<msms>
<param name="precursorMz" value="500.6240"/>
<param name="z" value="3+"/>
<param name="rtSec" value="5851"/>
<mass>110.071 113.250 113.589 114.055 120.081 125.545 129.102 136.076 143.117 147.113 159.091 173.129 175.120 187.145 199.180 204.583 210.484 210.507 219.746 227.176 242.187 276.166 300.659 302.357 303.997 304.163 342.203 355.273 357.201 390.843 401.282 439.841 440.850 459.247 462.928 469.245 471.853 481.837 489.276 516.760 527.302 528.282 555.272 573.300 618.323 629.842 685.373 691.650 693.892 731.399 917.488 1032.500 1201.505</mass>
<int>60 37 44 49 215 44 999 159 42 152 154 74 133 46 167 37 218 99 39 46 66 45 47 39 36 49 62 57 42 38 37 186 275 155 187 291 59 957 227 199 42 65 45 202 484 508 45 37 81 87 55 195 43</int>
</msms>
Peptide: LKLLDWIEGKER - 0.99
Formula: C69H114N18O19
Backbone bonds with an ion: 10 of 11
Protein: Cyclin-G-associated kinase (GAK, O14976)
Position in protein: 1218-1229
Residues whose order the peaks leave open: G9-K10
Peak assignments: {"y(1)": 175.120, "y(2)": 304.163, "y(4)": 489.276, "y(5)": 618.323, "y(6)": 731.399, "y(7)": 917.488, "y(7)++": 459.247, "y(8)": 1032.500, "y(8)++": 516.760, "y(9)++": 573.300, "y(10)++": 629.842, "y(11)++": 693.892, "y(11)+++": 462.928, "b(2)": 242.187, "b(3)": 355.273, "y(5)-H2O++": 300.659, "y(6)-H2O++": 357.201, "y(11)-NH3++": 685.373, "int(LLD)": 342.203, "int(LLDW)": 528.282, "imm(W)": 159.091}

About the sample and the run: The biological source of the sample is Homo sapiens. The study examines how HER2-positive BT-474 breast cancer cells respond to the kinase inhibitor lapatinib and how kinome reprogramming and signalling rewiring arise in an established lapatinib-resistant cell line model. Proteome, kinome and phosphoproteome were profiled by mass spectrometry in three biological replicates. Sample details: material: cultured breast cancer cells; fraction: 01. Proteins were subjected to digestion with trypsin. Dissociation method: HCD.